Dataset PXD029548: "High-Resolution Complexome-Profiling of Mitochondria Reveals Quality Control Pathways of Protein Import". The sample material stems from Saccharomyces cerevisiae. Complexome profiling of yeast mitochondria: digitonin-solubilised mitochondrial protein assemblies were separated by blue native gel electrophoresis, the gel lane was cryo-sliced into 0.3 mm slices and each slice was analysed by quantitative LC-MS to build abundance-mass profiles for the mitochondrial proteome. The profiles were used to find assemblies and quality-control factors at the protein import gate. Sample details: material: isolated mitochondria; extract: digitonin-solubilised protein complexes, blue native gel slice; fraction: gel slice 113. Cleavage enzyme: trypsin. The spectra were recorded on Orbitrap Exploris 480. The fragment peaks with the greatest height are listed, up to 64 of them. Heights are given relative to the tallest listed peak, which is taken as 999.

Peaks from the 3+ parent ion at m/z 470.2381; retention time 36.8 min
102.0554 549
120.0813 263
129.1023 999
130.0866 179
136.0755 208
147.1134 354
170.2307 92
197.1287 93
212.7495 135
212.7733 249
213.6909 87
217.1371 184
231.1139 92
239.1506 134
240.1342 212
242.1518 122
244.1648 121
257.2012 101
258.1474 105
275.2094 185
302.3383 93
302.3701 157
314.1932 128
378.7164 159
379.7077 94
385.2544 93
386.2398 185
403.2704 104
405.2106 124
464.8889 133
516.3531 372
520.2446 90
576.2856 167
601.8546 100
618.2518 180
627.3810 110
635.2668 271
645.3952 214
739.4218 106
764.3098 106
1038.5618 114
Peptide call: KEFDDEELQKK
Conf.: 0.99
Formula: C61H97N15O23; Calculated monoisotopic mass: 1407.6882 Da; Precursor error: +3.0 ppm; Share of listed intensity explained: 68%; Bonds covered: 9 of 10; Protein: Uncharacterized oxidoreductase YNL181W (PBR1, P53878); Organism: Saccharomyces cerevisiae; Neutral mass: 1407.692 Da; Order not fixed by the main ion series: K1-E2
Ion assignments:
immonium E 102.0554
immonium F 120.0813
y1-H2O 129.1023
y1-NH3 130.0866
y1 147.1134
b2-H2O 240.1342
internal LQ 242.1518
b2 258.1474
y2 275.2094
y5-H2O^2 314.1932
y6-H2O^2 378.7164
y3-NH3 386.2398
y3 403.2704
b3 405.2106
y4 516.3531
b4 520.2446
y9^2 576.2856
b5-NH3 618.2518
y5-H2O 627.3810
b5 635.2668
y5 645.3952
b6 764.3098